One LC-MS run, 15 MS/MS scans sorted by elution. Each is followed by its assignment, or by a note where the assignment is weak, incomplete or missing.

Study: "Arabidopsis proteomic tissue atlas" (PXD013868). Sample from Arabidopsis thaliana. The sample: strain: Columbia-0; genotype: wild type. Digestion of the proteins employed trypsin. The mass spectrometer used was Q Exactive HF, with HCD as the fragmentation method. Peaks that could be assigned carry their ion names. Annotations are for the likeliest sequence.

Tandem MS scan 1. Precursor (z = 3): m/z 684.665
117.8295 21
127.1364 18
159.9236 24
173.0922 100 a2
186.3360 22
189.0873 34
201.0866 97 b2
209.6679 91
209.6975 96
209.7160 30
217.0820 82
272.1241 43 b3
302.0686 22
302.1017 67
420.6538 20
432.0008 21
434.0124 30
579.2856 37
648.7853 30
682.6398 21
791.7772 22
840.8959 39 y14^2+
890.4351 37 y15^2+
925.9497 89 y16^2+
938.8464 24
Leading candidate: AEAVEEEETRKESVESTK picked at isotope +1
Reliability: 0.60
Lower-ranked matches: something unlisted - 0.40

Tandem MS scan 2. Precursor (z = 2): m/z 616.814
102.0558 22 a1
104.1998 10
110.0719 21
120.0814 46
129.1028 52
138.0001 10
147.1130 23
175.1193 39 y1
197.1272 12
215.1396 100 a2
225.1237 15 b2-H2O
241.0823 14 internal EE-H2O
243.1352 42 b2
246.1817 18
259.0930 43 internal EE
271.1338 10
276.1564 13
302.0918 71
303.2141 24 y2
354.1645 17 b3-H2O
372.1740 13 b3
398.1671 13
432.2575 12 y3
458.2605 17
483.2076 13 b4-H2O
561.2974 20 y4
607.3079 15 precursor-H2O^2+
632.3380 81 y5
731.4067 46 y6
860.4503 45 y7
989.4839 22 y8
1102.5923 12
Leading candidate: ELEEVAEEKR picked at isotope +1
Reliability: 0.99
Lower-ranked matches: -
Modifications: none | Formula: C51H86N14O21 | Matched intensity: 64% | Bond coverage: 8 of 9

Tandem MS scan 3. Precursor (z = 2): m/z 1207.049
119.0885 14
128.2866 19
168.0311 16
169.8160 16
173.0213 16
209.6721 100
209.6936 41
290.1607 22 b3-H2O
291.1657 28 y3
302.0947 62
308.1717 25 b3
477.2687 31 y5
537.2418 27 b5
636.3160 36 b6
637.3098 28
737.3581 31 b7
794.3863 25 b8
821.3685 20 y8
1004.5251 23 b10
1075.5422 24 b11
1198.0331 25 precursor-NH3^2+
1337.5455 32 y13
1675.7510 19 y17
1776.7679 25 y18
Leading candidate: GIHNDVTGPIAGNETDNDDSVSGK picked at isotope +1
Reliability: 0.90
Lower-ranked matches: -
Modifications: none | Formula: C97H154N30O42 | Matched intensity: 56% | Bond coverage: 10 of 23

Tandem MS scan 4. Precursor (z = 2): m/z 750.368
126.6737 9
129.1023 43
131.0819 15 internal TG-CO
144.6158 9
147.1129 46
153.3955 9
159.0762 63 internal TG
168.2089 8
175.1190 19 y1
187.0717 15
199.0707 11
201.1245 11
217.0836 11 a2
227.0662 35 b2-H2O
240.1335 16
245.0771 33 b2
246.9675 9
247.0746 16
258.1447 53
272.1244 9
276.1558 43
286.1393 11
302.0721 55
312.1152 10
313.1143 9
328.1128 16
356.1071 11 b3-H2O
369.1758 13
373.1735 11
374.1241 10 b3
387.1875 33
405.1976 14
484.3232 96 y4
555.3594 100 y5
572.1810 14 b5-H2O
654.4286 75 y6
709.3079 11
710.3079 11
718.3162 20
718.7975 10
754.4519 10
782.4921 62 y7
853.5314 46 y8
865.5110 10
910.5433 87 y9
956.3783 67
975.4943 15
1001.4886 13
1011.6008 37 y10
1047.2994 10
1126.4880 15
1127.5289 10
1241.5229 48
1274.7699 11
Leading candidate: EDEDTGAQVAPIVR
Reliability: 0.99
Lower-ranked matches: -
Modifications: none | Formula: C62H102N18O25 | Matched intensity: 49% | Bond coverage: 10 of 13 | Termini: one end was not made by the enzyme

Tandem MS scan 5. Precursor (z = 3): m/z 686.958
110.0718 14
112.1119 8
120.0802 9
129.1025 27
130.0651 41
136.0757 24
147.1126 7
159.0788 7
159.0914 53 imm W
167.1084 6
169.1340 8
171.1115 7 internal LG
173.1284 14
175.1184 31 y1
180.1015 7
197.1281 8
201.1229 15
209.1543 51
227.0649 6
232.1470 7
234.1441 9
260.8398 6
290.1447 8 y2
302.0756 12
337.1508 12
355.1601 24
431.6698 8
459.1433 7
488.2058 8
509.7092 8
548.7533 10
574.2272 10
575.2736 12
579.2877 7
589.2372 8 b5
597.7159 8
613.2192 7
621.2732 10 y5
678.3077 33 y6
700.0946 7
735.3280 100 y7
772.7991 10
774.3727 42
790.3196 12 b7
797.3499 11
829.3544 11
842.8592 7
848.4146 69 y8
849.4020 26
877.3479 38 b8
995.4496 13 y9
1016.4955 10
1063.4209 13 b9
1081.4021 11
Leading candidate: RMGEDSNSWM[Oxidation]LGGTTEDR picked at isotope +1
Reliability: 0.99
Lower-ranked matches: -
Modifications: oxidation on M10 | Formula: C81H128N26O33S2 | Matched intensity: 42% | Bond coverage: 10 of 17

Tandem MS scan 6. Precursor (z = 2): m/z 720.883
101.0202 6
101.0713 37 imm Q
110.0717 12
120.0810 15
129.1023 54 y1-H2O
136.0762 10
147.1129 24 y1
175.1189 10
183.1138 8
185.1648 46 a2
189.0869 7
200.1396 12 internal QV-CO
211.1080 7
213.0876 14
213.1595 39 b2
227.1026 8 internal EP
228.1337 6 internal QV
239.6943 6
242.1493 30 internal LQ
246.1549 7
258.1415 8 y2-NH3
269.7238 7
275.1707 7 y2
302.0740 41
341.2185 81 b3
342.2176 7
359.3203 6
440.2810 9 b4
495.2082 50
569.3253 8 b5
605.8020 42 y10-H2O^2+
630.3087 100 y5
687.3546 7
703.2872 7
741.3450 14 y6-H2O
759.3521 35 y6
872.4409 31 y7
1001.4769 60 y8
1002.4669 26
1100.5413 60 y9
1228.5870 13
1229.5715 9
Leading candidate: VLQVEIEPEQ[Deamidated]QK
Reliability: 0.85
Lower-ranked matches: VLQVEIEPEQQ[Deamidated]K - 0.15
The doubt is over which residue is modified.
Modifications: deamidation on Q10 | Formula: C63H105N15O23 | Matched intensity: 72% | Bond coverage: 8 of 11

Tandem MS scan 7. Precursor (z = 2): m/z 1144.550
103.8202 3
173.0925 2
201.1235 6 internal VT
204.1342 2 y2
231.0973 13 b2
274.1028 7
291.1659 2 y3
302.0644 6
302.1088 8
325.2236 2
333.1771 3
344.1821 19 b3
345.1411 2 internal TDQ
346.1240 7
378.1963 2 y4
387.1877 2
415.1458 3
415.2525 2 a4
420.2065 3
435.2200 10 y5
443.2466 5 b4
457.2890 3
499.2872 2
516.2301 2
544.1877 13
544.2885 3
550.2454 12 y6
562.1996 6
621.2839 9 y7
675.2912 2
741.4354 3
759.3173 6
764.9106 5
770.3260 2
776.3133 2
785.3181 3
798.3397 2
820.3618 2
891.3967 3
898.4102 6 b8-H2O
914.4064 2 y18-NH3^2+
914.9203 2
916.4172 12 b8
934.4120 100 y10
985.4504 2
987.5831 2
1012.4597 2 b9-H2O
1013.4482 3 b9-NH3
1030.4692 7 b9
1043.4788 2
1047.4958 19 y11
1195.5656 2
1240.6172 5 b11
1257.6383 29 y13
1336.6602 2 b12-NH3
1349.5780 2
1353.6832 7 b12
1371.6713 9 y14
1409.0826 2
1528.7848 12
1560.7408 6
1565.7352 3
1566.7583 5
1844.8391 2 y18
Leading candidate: TELVTDQENPILPSEAN[Deamidated]GSSGK picked at isotope +1
Reliability: 0.90
Lower-ranked matches: -
Modifications: deamidation on N17 | Formula: C95H155N25O40 | Matched intensity: 67% | Bond coverage: 13 of 21

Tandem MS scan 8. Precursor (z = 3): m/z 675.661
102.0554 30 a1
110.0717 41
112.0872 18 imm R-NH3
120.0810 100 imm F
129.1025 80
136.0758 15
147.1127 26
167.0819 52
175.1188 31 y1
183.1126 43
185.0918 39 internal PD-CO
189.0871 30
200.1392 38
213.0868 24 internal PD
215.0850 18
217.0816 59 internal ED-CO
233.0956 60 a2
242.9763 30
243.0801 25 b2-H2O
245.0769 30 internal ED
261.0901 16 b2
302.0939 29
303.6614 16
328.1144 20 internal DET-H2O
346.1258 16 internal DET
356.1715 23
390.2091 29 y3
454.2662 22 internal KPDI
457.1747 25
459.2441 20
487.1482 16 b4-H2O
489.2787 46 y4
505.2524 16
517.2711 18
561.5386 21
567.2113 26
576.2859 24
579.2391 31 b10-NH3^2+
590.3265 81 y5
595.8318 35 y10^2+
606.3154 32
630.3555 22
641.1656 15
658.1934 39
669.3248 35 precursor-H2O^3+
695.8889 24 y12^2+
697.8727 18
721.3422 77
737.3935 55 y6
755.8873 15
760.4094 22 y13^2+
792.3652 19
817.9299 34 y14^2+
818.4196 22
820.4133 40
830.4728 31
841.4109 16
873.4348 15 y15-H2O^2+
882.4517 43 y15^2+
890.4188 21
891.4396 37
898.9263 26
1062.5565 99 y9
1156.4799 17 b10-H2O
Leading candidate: EMEDETVKPDIFTVNTR picked at isotope +1
Reliability: 0.99
Lower-ranked matches: -
Modifications: none | Formula: C86H138N22O32S | Matched intensity: 51% | Bond coverage: 11 of 16 | Protein match: Pentatricopeptide repeat-containing protein At2g20710, mitochondrial (At2g20710, Q9SKU6) | Location: 199-215

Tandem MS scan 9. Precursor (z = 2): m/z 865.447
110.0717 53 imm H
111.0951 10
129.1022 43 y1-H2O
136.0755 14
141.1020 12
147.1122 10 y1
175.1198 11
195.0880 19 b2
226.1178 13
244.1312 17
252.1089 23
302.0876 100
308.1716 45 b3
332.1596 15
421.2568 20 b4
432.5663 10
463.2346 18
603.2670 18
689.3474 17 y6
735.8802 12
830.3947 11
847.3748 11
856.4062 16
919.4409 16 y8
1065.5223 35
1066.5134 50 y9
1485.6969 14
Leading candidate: HGIIIEFTEPETNTK picked at isotope +1
Reliability: 0.99
Lower-ranked matches: -
Modifications: none | Formula: C77H121N19O26 | Matched intensity: 43% | Bond coverage: 7 of 14 | Protein match: Uncharacterized protein At2g38710 (At2g38710, Q9ZVJ2) | Location: 117-131

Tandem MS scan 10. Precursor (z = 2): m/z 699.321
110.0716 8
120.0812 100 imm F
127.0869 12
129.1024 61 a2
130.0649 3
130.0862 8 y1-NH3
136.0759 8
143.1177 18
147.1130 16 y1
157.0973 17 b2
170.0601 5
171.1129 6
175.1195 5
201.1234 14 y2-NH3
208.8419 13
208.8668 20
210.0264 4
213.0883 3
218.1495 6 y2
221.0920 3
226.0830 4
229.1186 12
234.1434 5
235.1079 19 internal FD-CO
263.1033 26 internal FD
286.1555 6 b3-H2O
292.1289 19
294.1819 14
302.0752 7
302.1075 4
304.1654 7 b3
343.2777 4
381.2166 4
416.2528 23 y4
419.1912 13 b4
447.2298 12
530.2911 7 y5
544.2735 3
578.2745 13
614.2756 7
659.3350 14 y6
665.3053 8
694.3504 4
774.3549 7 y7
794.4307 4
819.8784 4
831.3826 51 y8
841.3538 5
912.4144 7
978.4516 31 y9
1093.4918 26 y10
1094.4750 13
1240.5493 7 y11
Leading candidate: GVFDFGDENPTAK picked at isotope +1
Reliability: 0.99
Lower-ranked matches: -
Modifications: none | Formula: C62H89N15O22 | Matched intensity: 64% | Bond coverage: 10 of 12

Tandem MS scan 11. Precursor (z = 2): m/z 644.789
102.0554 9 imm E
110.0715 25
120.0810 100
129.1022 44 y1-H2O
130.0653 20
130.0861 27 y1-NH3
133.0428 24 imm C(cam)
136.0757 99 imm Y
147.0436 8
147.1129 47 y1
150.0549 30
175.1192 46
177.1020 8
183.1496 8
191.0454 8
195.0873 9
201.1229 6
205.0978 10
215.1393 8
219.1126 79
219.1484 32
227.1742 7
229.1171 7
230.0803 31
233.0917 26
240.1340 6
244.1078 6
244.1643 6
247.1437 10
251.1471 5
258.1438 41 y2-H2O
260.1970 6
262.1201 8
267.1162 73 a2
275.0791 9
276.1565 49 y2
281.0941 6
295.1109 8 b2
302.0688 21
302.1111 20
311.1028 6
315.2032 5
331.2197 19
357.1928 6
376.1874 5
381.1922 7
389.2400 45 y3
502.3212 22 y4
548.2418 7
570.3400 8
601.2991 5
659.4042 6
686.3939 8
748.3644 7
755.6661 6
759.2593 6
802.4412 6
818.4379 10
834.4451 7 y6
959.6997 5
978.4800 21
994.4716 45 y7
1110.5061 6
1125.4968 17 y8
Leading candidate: YMC[Carbamidomethyl]NW[Dioxidation]LLEK
Reliability: 0.90
Lower-ranked matches: -
Modifications: carbamidomethylation on C3 and dioxidation on W5 | Formula: C57H85N13O17S2 | Matched intensity: 44% | Bond coverage: 7 of 8

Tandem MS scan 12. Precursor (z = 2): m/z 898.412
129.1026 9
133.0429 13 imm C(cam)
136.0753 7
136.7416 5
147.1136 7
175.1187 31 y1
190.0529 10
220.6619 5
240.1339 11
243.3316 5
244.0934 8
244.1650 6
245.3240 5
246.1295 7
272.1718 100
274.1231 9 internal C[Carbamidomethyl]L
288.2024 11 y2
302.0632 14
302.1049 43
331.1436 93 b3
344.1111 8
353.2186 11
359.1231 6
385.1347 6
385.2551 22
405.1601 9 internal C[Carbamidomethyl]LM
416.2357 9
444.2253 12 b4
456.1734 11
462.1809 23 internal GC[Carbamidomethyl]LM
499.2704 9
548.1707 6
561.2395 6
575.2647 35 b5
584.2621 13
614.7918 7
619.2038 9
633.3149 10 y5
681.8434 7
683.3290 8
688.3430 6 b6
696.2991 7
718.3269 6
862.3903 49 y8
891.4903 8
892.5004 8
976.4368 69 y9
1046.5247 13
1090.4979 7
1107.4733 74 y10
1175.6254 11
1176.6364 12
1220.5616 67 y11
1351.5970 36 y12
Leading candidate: IGC[Carbamidomethyl]LMLMNGGDESELR picked at isotope +1
Reliability: 0.99
Lower-ranked matches: -
Modifications: carbamidomethylation on C3 | Formula: C72H123N21O26S3 | Matched intensity: 55% | Bond coverage: 9 of 15

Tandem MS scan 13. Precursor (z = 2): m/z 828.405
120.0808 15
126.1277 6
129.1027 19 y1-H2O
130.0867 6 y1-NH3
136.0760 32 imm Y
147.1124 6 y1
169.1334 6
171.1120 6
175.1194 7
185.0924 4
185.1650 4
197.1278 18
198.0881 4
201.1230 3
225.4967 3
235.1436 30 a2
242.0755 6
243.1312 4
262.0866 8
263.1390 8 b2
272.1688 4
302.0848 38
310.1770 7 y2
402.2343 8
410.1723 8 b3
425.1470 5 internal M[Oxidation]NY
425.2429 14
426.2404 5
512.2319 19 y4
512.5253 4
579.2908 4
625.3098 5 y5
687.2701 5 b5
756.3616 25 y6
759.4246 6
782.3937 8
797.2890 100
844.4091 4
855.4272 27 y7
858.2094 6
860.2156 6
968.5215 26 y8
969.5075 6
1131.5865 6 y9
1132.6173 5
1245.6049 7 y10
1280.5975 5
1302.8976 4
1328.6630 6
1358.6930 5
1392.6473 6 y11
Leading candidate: YVM[Oxidation]NYIVMISDYK picked at isotope +1
Reliability: 0.90
Lower-ranked matches: -
Modifications: oxidation on M3 | Formula: C76H115N15O22S2 | Matched intensity: 43% | Bond coverage: 10 of 12

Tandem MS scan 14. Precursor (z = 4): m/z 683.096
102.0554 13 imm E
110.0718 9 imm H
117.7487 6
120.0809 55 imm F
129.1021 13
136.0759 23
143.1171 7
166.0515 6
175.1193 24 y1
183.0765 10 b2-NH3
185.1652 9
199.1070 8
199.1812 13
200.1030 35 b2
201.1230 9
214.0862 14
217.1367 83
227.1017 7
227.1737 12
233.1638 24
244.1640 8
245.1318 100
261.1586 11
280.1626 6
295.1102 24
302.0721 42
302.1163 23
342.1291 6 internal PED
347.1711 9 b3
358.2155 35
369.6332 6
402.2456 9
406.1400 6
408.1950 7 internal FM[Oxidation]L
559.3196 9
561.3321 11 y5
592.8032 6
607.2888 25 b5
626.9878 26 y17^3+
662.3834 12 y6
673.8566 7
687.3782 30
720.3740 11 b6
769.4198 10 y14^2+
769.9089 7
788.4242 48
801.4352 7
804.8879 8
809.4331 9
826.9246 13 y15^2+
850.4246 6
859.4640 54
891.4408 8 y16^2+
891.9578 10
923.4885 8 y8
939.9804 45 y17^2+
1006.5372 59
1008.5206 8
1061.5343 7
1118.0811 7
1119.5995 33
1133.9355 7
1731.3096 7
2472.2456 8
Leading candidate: AQFM[Oxidation]LLEPEDGGLHLHNFTTALTR picked at isotope +2
Reliability: 0.99
Lower-ranked matches: -
Modifications: oxidation on M4 | Formula: C121H187N33O37S | Matched intensity: 29% | Bond coverage: 12 of 23

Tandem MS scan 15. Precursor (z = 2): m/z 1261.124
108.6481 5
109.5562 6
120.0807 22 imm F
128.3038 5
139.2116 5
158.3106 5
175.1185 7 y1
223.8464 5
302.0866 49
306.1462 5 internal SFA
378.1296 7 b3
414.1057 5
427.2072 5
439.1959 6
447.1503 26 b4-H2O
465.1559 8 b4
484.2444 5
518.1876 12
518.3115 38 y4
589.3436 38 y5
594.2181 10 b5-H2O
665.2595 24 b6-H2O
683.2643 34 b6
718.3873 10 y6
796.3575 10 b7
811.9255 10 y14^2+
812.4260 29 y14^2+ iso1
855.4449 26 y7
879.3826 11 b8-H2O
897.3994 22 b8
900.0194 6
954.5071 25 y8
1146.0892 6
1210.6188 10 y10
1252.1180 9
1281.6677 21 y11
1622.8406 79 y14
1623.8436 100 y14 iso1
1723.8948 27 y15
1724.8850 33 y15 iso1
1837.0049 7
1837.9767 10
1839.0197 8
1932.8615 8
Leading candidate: DDFSFALTPMLAQQVHEAPVFR picked at isotope +2
Reliability: 0.99
Lower-ranked matches: -
Modifications: none | Formula: C115H171N29O33S | Matched intensity: 79% | Bond coverage: 13 of 21